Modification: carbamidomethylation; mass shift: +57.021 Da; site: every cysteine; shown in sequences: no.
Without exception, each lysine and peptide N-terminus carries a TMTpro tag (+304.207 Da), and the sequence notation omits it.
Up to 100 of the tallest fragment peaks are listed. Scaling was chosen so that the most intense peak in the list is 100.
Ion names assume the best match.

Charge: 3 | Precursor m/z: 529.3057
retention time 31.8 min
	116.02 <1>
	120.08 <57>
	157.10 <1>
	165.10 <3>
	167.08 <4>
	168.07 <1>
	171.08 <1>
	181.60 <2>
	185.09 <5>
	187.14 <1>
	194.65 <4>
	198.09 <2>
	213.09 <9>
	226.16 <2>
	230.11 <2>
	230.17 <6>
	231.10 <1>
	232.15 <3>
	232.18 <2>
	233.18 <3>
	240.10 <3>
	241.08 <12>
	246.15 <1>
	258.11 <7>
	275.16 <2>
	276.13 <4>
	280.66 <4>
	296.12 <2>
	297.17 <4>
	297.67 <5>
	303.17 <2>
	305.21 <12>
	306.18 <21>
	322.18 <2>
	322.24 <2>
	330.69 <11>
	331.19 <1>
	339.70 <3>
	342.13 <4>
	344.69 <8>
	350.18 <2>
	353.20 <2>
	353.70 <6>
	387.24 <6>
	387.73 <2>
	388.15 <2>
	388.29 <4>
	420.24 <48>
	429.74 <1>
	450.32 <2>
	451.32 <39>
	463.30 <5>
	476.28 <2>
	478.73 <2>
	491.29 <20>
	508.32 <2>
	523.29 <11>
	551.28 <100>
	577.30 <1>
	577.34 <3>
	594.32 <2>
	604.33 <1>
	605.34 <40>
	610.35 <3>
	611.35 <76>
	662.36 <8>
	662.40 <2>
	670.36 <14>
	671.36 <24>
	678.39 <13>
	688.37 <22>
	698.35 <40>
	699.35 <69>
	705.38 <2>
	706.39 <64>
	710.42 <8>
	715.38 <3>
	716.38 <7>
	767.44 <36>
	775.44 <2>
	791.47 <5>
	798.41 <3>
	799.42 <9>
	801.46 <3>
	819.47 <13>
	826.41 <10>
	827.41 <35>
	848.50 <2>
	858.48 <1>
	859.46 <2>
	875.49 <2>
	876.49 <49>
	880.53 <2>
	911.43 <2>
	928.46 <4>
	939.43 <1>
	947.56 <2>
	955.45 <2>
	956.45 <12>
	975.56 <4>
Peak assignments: y2 611.35 | b3 706.39 | b5 876.49 | b2 605.34 | y1 451.32 | y4 767.44 | b3-H2O 688.37 | y2++ 306.18 | b1 491.29 | b4 819.47 | a3 678.39 | intact tag 305.21 | y3 710.42 | a4 791.47 | a1 463.30 | y2-NH3++ 297.67 | b6 975.56 | b4-H2O 801.46 | a2 577.34 | b5-NH3 859.46 | a6 947.56 | y2-NH3 594.32 | y5 880.53 | y1++ 226.16 | a5 848.50 | b5-H2O 858.48
Interpretation: WNTLGVCK
Match confidence: 99%
Chemical formula: C59[13C]14H118N14[15N]4O18S | Calculated mass: 1584.8943 Da | Precursor mass error: +0.6 ppm | Matched intensity: 42% | Bonds covered: 7 of 7 | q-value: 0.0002 | Precursor neutral mass: 1584.895 Da

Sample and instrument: Sample source (organism): Mus musculus. Recorded for this sample: multiplex: pooled TMTpro-16plex channels of mixed experimental conditions. For digestion, trypsin was used. Acquisition details: instrument Orbitrap Eclipse, fragmentation HCD.